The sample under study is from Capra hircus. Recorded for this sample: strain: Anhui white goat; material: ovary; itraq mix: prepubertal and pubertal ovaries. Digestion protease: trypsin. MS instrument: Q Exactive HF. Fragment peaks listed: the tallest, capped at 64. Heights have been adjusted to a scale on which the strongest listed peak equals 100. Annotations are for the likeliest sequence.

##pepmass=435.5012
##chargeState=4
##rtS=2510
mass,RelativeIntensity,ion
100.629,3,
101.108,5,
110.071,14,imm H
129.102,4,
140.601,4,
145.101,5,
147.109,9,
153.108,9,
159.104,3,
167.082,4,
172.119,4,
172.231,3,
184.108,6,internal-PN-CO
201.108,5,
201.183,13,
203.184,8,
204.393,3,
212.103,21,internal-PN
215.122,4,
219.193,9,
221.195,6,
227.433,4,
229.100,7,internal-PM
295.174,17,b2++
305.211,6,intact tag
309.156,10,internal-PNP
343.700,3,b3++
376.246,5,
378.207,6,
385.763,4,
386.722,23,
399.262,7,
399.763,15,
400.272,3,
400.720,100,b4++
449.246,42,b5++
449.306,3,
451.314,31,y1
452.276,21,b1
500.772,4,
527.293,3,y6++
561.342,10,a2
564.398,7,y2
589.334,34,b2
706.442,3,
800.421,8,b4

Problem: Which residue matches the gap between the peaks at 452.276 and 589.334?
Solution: The separation is 137.058, consistent with histidine (H) at residue mass 137.059.

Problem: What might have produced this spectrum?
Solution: [iTRAQ8plex]-FHPNPMFLK[iTRAQ8plex], confident, 99%

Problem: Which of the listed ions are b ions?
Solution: b1, b2, b3, b4 and b5.

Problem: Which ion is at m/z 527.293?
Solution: m/z 527.293 is identified as y6++, representing the last 6 residues (NPMFLK), charge 2+.